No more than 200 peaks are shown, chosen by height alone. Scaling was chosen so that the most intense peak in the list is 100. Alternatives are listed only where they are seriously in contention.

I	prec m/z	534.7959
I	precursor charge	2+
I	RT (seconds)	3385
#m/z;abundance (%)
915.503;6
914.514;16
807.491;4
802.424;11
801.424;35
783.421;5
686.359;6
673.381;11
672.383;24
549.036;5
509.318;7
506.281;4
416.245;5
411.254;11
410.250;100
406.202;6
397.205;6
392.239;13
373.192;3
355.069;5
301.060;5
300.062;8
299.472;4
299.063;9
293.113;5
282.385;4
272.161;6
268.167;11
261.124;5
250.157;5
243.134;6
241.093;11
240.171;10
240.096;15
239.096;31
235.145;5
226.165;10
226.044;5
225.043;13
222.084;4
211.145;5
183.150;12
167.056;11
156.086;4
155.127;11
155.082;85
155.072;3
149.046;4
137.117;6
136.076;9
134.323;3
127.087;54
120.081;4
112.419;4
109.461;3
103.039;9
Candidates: {"GPLEYVPSAK[Label:13C(6)15N(2)]": "99%"}
PTMs: a heavy SILAC label on K10 | Molecular formula: C43[13C]6H77N9[15N]2O15 | Error: +2.8 ppm | Matched intensity: 70% | Backbone bonds with an ion: 8 of 9 | Species: Homo sapiens | Neutral mass: 1067.577 Da | Order not shown by the fragments: P7-S8
Annotation:
m/z 155.127: y(1)
m/z 226.165: y(2)
m/z 410.250: y(4)
m/z 509.318: y(5)
m/z 672.383: y(6)
m/z 801.424: y(7)
m/z 914.514: y(8)
m/z 506.281: y(9) 2+
m/z 155.082: b(2)
m/z 268.167: b(3)
m/z 397.205: b(4)
m/z 137.117: y(1)-H2O
m/z 392.239: y(4)-H2O
m/z 783.421: y(7)-H2O
m/z 250.157: b(3)-H2O
m/z 127.087: a(2)
m/z 240.171: a(3)
m/z 183.150: PL-CO internal
m/z 211.145: PL internal
m/z 243.134: LE internal
m/z 293.113: EY internal
m/z 136.076: imm(Y)
m/z 156.086: b(2) isotope
m/z 411.254: y(4) isotope
m/z 673.381: y(6) isotope
m/z 802.424: y(7) isotope

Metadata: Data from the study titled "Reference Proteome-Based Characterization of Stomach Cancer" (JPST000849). The sample was sourced from Homo sapiens. Quantitative proteomic characterization of stomach (gastric) cancer cell lines using a SILAC-labelled reference proteome as an internal standard. Several gastric cancer cell lines (SNU-1, SNU-5, SNU-16, MKN-45, MKN-74) were analysed with replicates and peptide fractionation. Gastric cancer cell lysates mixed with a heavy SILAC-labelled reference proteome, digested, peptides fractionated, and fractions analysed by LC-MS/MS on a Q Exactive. Experimental condition: strain: MKN-74; material: cells; health: stomach cancer; fraction: fraction 7. Protease used: trypsin. Tandem mass spectra were obtained on Q Exactive by means of HCD fragmentation.